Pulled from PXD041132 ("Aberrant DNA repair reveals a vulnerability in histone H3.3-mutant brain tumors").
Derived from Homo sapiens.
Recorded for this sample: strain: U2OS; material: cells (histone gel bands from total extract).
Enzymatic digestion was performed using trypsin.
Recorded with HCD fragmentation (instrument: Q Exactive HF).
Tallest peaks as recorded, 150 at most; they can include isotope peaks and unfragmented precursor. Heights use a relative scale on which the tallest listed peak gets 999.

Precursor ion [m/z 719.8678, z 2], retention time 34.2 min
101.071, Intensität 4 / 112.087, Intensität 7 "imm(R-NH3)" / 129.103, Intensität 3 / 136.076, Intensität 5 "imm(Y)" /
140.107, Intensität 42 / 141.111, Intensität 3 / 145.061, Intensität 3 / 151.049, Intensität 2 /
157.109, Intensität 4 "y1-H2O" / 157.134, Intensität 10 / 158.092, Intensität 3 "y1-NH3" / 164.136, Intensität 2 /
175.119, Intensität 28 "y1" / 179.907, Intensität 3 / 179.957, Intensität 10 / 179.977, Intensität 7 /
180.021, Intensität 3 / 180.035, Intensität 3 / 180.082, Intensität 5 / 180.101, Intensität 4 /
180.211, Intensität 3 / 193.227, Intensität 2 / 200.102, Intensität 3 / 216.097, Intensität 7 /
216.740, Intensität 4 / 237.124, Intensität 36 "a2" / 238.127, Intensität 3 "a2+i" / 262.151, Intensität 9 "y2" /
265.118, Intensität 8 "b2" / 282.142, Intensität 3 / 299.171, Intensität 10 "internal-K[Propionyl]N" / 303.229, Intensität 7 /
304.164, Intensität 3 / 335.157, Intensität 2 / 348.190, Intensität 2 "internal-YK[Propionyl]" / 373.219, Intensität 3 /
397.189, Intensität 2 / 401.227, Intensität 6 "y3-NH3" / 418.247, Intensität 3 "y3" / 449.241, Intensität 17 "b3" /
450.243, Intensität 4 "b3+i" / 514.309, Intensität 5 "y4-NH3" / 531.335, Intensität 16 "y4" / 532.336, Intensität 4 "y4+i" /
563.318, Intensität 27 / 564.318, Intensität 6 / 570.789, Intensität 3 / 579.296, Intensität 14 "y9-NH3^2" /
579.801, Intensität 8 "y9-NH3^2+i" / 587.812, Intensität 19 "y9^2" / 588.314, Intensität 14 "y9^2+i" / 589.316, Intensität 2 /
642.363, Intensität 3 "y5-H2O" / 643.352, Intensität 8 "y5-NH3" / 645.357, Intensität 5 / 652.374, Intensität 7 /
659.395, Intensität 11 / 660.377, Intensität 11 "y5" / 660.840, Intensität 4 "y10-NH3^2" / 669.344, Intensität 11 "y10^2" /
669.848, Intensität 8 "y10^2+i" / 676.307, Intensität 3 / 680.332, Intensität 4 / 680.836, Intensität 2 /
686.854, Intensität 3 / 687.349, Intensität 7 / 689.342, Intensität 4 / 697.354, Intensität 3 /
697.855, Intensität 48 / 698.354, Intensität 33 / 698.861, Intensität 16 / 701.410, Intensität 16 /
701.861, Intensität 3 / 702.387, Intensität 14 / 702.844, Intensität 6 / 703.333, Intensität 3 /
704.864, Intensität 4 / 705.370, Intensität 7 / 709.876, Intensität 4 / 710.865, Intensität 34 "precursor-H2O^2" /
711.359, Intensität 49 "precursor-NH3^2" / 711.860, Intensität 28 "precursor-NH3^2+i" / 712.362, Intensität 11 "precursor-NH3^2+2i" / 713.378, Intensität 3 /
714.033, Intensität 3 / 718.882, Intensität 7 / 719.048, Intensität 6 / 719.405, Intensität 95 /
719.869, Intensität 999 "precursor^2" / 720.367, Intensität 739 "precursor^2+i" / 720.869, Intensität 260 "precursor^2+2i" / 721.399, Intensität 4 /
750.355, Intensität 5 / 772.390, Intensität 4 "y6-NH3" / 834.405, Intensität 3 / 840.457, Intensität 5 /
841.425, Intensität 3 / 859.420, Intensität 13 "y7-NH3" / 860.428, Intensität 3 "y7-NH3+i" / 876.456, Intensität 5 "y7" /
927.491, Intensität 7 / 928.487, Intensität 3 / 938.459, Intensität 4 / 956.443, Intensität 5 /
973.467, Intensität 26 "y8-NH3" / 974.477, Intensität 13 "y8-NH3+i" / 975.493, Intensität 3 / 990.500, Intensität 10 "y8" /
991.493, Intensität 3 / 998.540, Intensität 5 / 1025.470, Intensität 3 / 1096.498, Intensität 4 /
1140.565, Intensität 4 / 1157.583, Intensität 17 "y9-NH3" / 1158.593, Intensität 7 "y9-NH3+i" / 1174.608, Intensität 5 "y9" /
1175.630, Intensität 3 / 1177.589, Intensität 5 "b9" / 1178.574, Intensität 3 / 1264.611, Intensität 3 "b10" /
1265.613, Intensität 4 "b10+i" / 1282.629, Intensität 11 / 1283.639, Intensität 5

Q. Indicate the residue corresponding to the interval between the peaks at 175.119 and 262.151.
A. Observed difference: 87.032. Matching residue: serine (S). Residue mass: 87.032.

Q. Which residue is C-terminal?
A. R, that is, arginine.

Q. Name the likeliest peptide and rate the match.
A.
- TYK[Propionyl]NSEELRSR [fairly confident, 90%]

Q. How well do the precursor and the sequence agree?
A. The calculated m/z is 719.8679, so the error is -0.1 ppm.

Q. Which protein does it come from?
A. Proteasome inhibitor PI31 subunit (PSMF1, Q92530), residues 123 to 133.